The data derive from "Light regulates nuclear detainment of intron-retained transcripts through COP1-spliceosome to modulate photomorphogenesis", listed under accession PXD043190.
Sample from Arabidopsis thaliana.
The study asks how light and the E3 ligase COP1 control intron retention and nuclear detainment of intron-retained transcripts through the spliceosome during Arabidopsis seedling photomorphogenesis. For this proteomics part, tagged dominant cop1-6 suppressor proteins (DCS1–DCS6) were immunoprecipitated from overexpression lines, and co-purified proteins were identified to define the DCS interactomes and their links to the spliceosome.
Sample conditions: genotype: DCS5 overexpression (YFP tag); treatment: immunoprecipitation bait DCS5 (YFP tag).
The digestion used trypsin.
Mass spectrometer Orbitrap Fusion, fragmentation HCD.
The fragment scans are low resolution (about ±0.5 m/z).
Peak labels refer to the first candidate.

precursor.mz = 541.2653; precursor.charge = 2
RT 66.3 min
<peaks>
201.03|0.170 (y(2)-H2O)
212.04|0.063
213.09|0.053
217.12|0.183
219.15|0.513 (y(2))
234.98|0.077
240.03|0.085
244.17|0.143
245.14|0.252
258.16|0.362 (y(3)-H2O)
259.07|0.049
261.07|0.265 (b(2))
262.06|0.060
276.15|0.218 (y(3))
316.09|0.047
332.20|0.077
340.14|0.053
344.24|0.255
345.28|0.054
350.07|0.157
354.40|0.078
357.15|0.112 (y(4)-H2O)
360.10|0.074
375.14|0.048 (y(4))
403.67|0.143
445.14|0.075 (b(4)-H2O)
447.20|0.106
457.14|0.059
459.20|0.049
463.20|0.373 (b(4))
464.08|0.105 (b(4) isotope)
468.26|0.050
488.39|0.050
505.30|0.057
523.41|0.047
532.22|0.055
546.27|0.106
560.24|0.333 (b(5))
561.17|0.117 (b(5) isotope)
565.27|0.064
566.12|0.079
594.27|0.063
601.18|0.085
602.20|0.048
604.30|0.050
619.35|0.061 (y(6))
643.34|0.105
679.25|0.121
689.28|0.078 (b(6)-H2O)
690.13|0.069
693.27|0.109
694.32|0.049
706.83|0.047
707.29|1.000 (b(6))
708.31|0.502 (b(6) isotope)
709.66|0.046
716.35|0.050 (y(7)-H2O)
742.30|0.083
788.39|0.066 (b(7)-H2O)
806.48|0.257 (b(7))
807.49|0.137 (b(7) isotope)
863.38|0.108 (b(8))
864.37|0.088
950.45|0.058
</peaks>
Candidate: IM[+15.9949]SDPFVGSL
Probability: 99%
Next best: none
Modified residues: oxidation on M2 | Precursor mass error: -0.1 ppm | Explained intensity: 58% | Cleavages seen: 6 of 9 | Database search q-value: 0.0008